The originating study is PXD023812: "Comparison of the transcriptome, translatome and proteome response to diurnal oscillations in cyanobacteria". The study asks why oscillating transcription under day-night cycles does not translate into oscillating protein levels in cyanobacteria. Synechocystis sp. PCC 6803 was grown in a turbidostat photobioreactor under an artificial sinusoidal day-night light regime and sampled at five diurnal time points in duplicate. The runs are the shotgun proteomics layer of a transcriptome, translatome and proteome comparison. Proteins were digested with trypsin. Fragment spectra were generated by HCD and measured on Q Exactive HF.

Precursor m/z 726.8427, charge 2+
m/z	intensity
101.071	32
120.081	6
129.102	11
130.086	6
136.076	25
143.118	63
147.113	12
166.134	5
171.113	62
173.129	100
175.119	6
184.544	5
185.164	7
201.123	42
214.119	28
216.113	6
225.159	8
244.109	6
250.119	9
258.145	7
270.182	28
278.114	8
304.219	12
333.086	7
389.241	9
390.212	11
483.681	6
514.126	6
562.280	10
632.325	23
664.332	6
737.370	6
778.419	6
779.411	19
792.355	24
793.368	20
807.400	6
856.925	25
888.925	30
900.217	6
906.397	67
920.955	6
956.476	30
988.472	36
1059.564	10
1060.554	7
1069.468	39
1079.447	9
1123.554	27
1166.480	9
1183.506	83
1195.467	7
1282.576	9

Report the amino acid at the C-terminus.
Lysine, symbol K.

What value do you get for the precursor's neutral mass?
It is 1451.671 Da, since (m/z − 1.00728) × 2 gives that value.

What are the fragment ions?
y1 +K 147.113; y3 +LE 389.241; y5 +NE 632.325; y6 +C(+57.02) 792.355; y7 +N 906.397; y8 +Y 1069.468; y9 +N 1183.506; y10 +V 1282.576; b2 +GL 171.113; b3 +V 270.182; y1-H2O 129.102; y1-NH3 130.086; y2-H2O 258.145; y9-NH3 1166.480; a2 143.118; int VN 214.119; int NY-CO 250.119; int NY 278.114; Y immonium 136.076

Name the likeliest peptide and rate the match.
GLVNYNC(+57.02)NELEK (prob. 99%)

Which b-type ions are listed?
b2 and b3.

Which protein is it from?
Glutamate 5-kinase (proB, P73071), residues 332 to 343.

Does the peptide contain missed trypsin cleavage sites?
None present.